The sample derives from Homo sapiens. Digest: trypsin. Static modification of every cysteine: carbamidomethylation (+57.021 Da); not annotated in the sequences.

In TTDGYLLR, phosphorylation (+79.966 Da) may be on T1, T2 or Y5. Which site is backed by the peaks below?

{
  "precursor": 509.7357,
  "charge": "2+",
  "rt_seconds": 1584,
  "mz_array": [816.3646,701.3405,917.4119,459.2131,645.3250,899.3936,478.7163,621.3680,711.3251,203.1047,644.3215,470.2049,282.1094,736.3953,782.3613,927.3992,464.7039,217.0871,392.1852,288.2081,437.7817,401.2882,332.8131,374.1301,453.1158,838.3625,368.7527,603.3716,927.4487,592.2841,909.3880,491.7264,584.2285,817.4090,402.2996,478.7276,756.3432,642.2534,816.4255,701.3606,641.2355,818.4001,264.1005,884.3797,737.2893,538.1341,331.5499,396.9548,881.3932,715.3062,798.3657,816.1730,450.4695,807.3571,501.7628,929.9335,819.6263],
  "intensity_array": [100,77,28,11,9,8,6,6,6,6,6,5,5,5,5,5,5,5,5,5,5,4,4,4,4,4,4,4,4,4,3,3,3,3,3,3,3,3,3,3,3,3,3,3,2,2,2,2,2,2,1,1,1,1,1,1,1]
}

Y5 carries the modification: TTDGY(+79.97)LLR. On the basis of b2 at 203.1047, y5 at 701.3405 and y6 at 816.3646, the site that fits is Y5, not T2. The ions y5 at 701.3405, y6 at 816.3646 and y7 at 917.4119 fit Y5 and not T1.

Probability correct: 99%
Peak labels:
203.1047  b2
288.2081  y2
401.2882  y3
459.2131  y7^2+
470.2049  int Y(+79.97)LL
644.3215  y4
701.3405  y5
798.3657  y6-18
816.3646  y6
899.3936  y7-18
917.4119  y7